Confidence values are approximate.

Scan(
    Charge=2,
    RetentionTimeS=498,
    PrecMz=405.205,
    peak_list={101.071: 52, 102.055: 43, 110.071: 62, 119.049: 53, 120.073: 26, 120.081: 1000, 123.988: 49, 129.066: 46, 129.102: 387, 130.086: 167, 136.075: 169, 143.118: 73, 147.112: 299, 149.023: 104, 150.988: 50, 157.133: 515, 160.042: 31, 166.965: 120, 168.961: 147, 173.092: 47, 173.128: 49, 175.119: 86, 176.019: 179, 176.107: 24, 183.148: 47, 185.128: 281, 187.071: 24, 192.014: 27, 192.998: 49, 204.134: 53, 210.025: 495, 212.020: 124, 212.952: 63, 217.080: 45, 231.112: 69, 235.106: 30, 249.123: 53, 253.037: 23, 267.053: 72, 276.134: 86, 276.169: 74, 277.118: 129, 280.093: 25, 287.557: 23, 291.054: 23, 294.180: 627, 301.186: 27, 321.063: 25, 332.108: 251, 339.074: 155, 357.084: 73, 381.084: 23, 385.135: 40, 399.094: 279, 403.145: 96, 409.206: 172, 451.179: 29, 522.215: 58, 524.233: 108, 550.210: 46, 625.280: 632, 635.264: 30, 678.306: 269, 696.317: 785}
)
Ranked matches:
- LATDDFK, 0.95
Modified residues: none
Calculated mass: 808.3967 Da
Cleavages seen: 6 of 6
Order taken from the database: none
Fragment ions: 120.081 immonium F; 696.317 y6; 625.280 y5; 294.180 y2; 157.133 a2; 129.102 y1-H2O; 147.112 y1; 185.128 b2; 678.306 y6-H2O; 332.108 TDD internal; 409.206 y3; 130.086 y1-NH3; 524.233 y4; 403.145 ATDD internal; 276.169 y2-H2O; 173.092 AT internal; 217.080 TD internal

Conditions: The study covers Dictyostelium discoideum and Salmonella enterica subsp. enterica serovar Typhimurium str. 14028S. Conditions of this sample: fraction: gel slice 5. enzyme=trypsin. Mass spectrometer Q Exactive, fragmentation HCD.